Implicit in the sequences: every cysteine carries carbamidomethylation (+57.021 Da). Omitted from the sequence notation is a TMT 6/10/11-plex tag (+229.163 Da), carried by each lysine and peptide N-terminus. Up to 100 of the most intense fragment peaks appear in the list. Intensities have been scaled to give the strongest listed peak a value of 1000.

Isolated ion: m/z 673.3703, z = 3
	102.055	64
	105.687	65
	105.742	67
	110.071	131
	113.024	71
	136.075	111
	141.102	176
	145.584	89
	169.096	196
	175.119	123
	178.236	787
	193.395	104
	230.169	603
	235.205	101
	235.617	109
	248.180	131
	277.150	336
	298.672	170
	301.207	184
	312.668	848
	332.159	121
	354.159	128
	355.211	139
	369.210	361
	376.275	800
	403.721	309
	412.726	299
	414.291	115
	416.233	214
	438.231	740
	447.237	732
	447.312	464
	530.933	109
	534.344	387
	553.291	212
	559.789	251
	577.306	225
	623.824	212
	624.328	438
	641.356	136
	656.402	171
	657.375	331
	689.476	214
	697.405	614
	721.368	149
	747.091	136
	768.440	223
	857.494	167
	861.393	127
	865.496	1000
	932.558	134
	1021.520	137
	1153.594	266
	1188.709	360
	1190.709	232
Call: ADHALSSLEPAYSAK
Assignment confidence: near certain
Mods: only the fixed ones | Molecular formula: C84[13C]8H146N20[15N]2O28 | Bond coverage: 12 of 14 | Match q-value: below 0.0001 | Protein's organism: Felis catus
Ions assigned: 865.496 is y6, 312.668 is b4^2, 376.275 is y1, 447.237 is b7-H2O^2, 697.405 is y4, 230.169 is intact tag, 447.312 is y2, 624.328 is b4, 534.344 is y3, 369.210 is b5^2, 277.150 is b3^2, 403.721 is b6-H2O^2, 412.726 is b6^2, 1153.594 is b9, 577.306 is b9^2, 768.440 is y5, 416.233 is b2, 553.291 is b3, 169.096 is internal PA, 301.207 is b1, 141.102 is internal PA-CO, 110.071 is imm. H, 332.159 is internal PAY, 136.075 is imm. Y, 102.055 is imm. E

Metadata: Sample origin: Felis catus. Recorded for this sample: material: kidney cortex. Proteolytic enzyme: trypsin. The peptides were measured on Orbitrap Fusion Lumos.